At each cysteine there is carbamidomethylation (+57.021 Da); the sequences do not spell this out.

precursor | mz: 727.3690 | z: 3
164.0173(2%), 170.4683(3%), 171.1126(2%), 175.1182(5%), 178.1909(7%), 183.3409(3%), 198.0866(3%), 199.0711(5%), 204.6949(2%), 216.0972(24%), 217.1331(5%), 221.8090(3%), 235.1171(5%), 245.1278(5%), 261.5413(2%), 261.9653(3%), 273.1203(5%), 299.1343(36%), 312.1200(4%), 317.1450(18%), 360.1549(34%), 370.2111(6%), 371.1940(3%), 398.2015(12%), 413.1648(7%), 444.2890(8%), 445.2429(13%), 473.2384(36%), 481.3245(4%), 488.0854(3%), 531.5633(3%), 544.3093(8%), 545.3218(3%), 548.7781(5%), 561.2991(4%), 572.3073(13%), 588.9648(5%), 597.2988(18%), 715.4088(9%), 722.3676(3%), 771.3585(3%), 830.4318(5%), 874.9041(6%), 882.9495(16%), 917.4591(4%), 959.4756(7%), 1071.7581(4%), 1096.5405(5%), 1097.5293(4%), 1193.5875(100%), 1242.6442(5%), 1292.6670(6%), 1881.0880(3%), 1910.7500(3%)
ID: TNTVPFDLVPHEDGVDVAVR
Confidence in the match: high, 99%
Modifications: none
Theoretical neutral mass: 2179.0909 Da
Precursor error: -2.6 ppm
Backbone bonds with an ion: 11 of 19
Protein match: Mitochondrial ubiquitin ligase activator of NFKB 1 (MUL1, Q969V5)
Residues: 121-140
Measured neutral mass: 2179.085 Da
Stretches of unproven order: T1-N2, P5-L8, G14-D16, V17-V19
What each peak is: 175.1182 = y1, 444.2890 = y4, 715.4088 = y7, 830.4318 = y8, 959.4756 = y9, 1096.5405 = y10, 548.7781 = y10^2, 1193.5875 = y11, 597.2988 = y11^2, 1292.6670 = y12, 882.9495 = y16^2, 216.0972 = b2, 317.1450 = b3, 198.0866 = b2-H2O, 199.0711 = b2-NH3, 299.1343 = b3-H2O, 398.2015 = b4-H2O, 171.1126 = internal VA, 217.1331 = internal PF-CO, 235.1171 = internal PH, 245.1278 = internal PF, 360.1549 = internal PFD, 371.1940 = internal GVDV, 445.2429 = internal TVPF, 473.2384 = internal PFDL, 572.3073 = internal PFDLV

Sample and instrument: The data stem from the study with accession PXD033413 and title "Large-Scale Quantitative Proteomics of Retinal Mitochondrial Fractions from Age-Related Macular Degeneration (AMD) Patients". The sample material stems from Homo sapiens. Recorded for this sample: material: retinal pigment epithelium, organelle-enriched fraction; clinical group: early AMD (Minnesota Grading System stage 2). Enzymatic digestion was performed using trypsin. Tandem mass spectra were obtained on Orbitrap Fusion Lumos.